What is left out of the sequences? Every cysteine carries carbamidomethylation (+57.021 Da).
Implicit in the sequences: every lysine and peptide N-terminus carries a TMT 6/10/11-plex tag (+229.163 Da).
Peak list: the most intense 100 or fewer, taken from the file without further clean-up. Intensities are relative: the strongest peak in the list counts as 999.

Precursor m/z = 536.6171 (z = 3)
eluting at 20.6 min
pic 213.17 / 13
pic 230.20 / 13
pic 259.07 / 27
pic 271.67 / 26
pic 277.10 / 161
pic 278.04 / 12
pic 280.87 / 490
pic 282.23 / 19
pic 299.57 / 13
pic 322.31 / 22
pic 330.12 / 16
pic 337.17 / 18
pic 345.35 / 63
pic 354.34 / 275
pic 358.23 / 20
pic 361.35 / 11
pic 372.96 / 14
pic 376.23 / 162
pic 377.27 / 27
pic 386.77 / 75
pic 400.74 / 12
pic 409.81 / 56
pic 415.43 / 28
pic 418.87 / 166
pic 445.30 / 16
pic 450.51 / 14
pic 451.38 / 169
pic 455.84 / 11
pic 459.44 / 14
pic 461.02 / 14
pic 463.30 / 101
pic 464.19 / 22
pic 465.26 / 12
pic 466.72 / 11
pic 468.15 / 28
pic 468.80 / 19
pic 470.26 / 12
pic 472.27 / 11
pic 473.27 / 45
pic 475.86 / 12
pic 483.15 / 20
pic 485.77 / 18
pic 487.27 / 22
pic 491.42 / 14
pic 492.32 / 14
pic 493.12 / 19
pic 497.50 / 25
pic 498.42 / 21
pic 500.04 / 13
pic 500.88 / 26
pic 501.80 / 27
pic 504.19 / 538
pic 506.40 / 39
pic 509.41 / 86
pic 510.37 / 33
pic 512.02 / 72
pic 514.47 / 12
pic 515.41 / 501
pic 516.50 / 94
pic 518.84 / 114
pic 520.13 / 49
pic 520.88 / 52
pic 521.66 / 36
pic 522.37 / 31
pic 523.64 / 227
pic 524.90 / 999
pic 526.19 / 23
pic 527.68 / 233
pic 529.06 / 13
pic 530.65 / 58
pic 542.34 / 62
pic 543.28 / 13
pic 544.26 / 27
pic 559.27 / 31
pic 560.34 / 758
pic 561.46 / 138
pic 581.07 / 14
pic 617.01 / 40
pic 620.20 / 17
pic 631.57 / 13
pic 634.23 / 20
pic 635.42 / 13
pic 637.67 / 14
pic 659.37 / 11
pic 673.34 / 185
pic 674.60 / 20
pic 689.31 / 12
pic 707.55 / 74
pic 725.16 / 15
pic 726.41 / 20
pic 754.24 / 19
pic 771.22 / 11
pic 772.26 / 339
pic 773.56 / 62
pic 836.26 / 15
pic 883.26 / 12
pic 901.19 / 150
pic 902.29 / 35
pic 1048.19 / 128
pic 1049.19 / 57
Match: GQEEVEM[Oxidation]PSK, 99%
Mods: oxidation on M7; Formula: C62[13C]8H116N14[15N]2O24S; Mass error: +1.0 ppm; Intensity explained: 54%; Protein: Protein RRP5 homolog (PDCD11, Q14690); Position in protein: 1446-1455; Organism: Homo sapiens; Stretches of unproven order: G1-E3
Peak labels:
ion	m/z
a1	259.07
y3^2	280.87
y4^2	354.34
y1	376.23
y1 M+1	377.27
b5^2	386.77
y5^2	418.87
b6^2	451.38
y2	463.30
y2 M+1	464.19
y6^2	468.15
b7^2	524.90
b3-H2O	526.19
y3-H2O	542.34
y3-H2O M+1	543.28
b3	544.26
y3	560.34
y3 M+1	561.46
b4	673.34
y4	707.55
b5	772.26
b6	901.19
b6 M+1	902.29

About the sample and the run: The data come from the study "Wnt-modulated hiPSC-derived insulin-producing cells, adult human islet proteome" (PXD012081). Sample origin: Homo sapiens. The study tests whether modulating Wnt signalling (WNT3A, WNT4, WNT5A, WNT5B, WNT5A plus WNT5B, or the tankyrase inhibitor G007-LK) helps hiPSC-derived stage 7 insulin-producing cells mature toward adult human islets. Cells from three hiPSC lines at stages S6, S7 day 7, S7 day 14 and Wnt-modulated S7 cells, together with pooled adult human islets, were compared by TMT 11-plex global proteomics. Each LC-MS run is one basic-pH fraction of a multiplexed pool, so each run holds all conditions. Experimental condition: run type: fraction series; material: hiPSC-derived pancreatic endocrine cells and adult pancreatic islets (mixed in TMT pool); extract: basic pH reversed-phase peptide fraction. Proteins were subjected to digestion with trypsin. The peptide ions were fragmented by CID; the mass spectrometer was Orbitrap Fusion. Fragments were measured at unit resolution, so match them within 0.5 m/z.